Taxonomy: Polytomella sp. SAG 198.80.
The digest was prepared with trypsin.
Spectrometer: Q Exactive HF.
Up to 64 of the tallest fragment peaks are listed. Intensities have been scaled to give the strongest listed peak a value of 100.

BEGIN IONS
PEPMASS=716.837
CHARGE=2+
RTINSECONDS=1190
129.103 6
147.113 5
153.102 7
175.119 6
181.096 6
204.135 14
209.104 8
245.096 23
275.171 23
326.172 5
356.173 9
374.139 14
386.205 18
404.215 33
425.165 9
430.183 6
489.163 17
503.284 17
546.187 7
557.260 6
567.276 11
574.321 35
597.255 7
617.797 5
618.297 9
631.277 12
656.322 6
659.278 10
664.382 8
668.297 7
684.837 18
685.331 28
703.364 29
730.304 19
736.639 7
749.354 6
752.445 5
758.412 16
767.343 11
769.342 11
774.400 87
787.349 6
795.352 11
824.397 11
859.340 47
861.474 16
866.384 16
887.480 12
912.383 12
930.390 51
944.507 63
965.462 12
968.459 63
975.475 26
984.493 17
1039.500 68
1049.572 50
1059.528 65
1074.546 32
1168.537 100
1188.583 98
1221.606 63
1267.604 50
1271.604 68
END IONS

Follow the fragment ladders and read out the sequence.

Taking the precursor at m/z 716.837 with its charge of 2+, we get a neutral mass of 1431.659 Da.

y-ion ladder, read starting at the C-terminus, from H2O plus a proton (19.018):
y1 147.113: +128.095 = K
y2 204.135: +57.022 = G
y3 275.171: +71.036 = A
y4 404.215: +129.044 = E
y5 503.284: +99.069 = V
y6 574.321: +71.037 = A
y7 703.364: +129.043 = E
y8 774.400: +71.036 = A
y9 887.480: +113.080 = L/I
y10 944.507: +57.027 = G
y11 1059.528: +115.021 = D
y12 1188.583: +129.055 = E
Difference between MH+ and the last y ion: 244.08 = a gap consistent with D + E, or M(+15.99) + P

b series read N-terminus first; origin at a proton (1.007):
b2 245.096: +244.089 = a gap consistent with D + E, or M(+15.99) + P
b3 374.139: +129.043 = E
b4 489.163: +115.024 = D
b5 546.187: +57.024 = G
b6 659.278: +113.091 = L/I
b7 730.304: +71.026 = A
b9 930.390: +200.086 = a gap consistent with A + E

From these steps alone: <gap 244.089>EDGLAEAVEAGK. L = Leu or Ile.

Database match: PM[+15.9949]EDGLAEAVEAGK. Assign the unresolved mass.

244.089 = PM[+15.9949] (calculated 244.088)
Peptide mass: 1431.655 Da (calculated).

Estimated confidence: 95%
Peak annotations:
147.113,y(1)
204.135,y(2)
275.171,y(3)
404.215,y(4)
503.284,y(5)
574.321,y(6)
703.364,y(7)
774.400,y(8)
887.480,y(9)
944.507,y(10)
1059.528,y(11)
1188.583,y(12)
245.096,b(2)
374.139,b(3)
489.163,b(4)
546.187,b(5)
659.278,b(6)
730.304,b(7)
930.390,b(9)
129.103,y(1)-H2O
386.205,y(4)-H2O
181.096,b(2)-CH4SO
425.165,b(4)-CH4SO
795.352,b(8)-CH4SO
912.383,b(9)-H2O
965.462,b(10)-CH4SO
631.277,a(6)
684.837,prec-CH4SO++